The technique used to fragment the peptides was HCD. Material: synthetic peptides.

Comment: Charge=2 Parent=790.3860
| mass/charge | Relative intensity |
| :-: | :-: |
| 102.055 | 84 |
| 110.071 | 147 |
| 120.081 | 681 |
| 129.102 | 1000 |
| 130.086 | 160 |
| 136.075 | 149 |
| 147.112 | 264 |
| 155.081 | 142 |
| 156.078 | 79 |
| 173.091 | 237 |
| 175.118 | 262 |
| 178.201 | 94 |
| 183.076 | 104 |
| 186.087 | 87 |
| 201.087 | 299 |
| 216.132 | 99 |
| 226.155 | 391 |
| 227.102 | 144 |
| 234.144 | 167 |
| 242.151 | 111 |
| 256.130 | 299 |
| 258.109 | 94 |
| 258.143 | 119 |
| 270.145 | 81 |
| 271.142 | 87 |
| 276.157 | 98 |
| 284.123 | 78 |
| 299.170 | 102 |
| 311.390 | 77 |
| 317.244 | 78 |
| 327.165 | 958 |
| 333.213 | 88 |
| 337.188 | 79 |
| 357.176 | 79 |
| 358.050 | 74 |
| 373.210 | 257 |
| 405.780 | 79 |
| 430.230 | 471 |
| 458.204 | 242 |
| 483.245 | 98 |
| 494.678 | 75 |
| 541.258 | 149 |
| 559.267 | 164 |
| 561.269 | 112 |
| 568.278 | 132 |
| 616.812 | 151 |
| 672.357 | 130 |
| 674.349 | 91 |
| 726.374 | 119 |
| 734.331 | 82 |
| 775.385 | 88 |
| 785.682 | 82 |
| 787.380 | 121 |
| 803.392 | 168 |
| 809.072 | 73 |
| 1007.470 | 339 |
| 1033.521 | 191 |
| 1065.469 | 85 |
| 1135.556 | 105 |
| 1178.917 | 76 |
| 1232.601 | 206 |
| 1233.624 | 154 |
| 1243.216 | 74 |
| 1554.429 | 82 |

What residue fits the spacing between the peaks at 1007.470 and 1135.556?
The gap amounts to 128.086; the matching residue is lysine (K) at residue mass 128.095.

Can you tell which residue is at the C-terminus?
Lysine [K].

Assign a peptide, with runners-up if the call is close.
* EAFPKGYDIEGPEK - almost certain

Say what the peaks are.
147.112 y(1), 276.157 y(2), 373.210 y(3), 430.230 y(4), 559.267 y(5), 672.357 y(6), 787.380 y(7), 1007.470 y(9), 1135.556 y(10), 568.278 y(10)++, 1232.601 y(11), 616.812 y(11)++, 201.087 b(2), 129.102 y(1)-H2O, 130.086 y(1)-NH3, 258.143 y(2)-H2O, 541.258 y(5)-H2O, 183.076 b(2)-H2O, 775.385 b(7)-H2O, 102.055 a(1), 173.091 a(2), 284.123 int EGP, 561.269 int PKGYD, 674.349 int PKGYDI, 120.081 imm F, 136.075 imm Y

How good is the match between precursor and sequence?
That is an error of +0.5 ppm, since the calculated m/z is 790.3856.

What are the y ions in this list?
y1, y2, y3, y4, y5, y6, y7, y9, y10 and y11.